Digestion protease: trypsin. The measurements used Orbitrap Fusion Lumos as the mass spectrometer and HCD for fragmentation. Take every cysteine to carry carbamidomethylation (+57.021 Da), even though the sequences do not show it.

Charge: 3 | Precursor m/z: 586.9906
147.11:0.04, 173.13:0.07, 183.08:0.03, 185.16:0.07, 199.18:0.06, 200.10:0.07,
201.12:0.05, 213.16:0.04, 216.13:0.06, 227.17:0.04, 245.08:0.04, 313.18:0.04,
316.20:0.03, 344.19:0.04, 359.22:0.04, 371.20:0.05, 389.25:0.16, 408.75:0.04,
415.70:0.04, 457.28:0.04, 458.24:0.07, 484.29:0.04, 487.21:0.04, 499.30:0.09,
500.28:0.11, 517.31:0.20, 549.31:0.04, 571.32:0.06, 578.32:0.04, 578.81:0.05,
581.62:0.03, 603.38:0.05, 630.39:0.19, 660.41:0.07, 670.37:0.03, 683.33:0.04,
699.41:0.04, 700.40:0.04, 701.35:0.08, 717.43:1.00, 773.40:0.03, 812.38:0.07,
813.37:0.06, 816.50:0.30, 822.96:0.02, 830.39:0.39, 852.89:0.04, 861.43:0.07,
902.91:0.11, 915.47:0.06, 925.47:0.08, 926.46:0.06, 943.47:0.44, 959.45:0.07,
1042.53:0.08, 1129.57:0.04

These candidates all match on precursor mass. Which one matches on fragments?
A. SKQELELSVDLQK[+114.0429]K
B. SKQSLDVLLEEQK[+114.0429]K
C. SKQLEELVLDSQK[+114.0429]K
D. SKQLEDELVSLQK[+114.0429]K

Answer: D, SKQLEDELVSLQK[+114.0429]K.

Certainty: fairly confident, 95%
Assigned peaks:
147.11	y1
173.13	int SL-CO
185.16	int LV-CO
201.12	int SL
213.16	int LV
216.13	b2
245.08	int ED
316.20	a3
344.19	b3
359.22	y5(2+)
389.25	y2
408.75	y6(2+)
415.70	b7(2+)
457.28	b4
484.29	int LQK[+114.0429]
487.21	int LEDE
499.30	y3-H2O
500.28	y3-NH3
517.31	y3
571.32	int SLQK[+114.0429]
578.32	y9-H2O(2+)
578.81	y9-NH3(2+)
630.39	y4
683.33	b6-H2O
699.41	y5-H2O
700.40	y5-NH3
701.35	b6
717.43	y5
812.38	b7-H2O
813.37	b7-NH3
816.50	y6
830.39	b7
925.47	b8-H2O
943.47	b8
1042.53	b9
1129.57	b10